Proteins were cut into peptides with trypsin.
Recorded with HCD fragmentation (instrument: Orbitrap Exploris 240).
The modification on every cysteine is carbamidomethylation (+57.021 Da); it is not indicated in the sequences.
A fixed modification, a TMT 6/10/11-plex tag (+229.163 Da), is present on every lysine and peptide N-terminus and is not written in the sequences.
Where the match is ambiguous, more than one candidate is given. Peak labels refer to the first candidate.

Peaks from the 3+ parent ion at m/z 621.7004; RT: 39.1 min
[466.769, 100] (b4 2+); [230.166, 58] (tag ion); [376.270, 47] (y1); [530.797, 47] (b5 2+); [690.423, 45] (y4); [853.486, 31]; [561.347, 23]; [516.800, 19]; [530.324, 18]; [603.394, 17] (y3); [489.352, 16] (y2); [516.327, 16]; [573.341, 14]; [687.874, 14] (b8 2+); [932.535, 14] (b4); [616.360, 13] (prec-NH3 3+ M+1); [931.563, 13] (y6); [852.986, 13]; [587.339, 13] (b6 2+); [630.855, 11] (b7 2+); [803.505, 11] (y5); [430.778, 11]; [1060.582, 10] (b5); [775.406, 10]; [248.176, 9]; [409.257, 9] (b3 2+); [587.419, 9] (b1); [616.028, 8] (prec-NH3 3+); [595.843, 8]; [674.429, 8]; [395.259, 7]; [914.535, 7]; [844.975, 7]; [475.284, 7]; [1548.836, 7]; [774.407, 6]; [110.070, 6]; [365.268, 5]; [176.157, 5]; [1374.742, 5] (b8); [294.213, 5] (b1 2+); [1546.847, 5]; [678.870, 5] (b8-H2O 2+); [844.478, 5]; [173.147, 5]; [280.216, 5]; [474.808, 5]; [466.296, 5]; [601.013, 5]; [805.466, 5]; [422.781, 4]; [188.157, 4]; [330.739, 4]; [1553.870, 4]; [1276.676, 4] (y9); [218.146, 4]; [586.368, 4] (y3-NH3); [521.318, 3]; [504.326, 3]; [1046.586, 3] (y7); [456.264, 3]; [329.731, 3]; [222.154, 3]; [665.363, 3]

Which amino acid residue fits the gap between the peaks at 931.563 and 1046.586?
The gap equals 115.023 and corresponds to aspartate (D), which has a residue mass of 115.027.

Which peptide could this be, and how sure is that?
KTQ(+0.98)DQISNIK
Confidence: 0.95

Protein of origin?
LIM and SH3 domain protein 1 (Lasp1, Q61792), residues 112 to 121.

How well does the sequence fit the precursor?
With a calculated m/z of 621.7100, the error comes to -15.4 ppm.

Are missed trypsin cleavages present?
Yes; the enzyme missed 1, after K1.

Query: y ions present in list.
y1, y2, y3, y4, y5, y6, y7 and y9.